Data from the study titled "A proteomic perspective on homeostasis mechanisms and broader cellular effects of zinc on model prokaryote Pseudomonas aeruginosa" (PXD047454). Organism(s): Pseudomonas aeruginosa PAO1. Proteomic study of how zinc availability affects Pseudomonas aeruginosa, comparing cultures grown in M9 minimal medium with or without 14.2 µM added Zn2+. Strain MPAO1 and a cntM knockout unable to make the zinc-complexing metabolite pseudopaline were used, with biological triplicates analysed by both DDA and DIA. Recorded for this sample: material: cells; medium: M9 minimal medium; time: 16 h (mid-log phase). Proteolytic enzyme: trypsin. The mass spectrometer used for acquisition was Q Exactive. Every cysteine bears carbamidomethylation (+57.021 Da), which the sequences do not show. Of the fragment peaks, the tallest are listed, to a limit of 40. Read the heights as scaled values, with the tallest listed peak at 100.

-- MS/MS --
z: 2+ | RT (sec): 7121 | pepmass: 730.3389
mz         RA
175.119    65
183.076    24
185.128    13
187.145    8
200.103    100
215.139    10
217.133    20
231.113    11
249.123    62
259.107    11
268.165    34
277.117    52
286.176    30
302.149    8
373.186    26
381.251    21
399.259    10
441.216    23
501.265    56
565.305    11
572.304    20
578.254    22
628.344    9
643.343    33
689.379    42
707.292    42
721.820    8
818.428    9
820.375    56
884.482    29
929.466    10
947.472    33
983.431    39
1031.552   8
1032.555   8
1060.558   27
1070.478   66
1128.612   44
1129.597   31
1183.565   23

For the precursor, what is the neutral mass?
With 1.00728 as the proton mass, (m/z − 1.00728) × 2 = 1458.663 Da.

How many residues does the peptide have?
12 residues in total.

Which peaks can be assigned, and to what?
175.119 (y1), 249.123 (a2), 259.107 (b2-H2O), 277.117 (b2), 578.254 (y5), 707.292 (y6), 721.820 (prec-NH3^2+), 820.375 (y7), 983.431 (y8), 1070.478 (y9), 1183.565 (y10)

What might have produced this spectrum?
EFISYIESNSDR [near certain, 99%]
Probably mixed in: AQMPFGAIAAPAGEK, charge 2, m/z 729.87; its peaks: 200.103 (b2), 501.265 (y5), 572.304 (y6), 643.343 (y7), 884.482 (y10), 1031.552 (y11)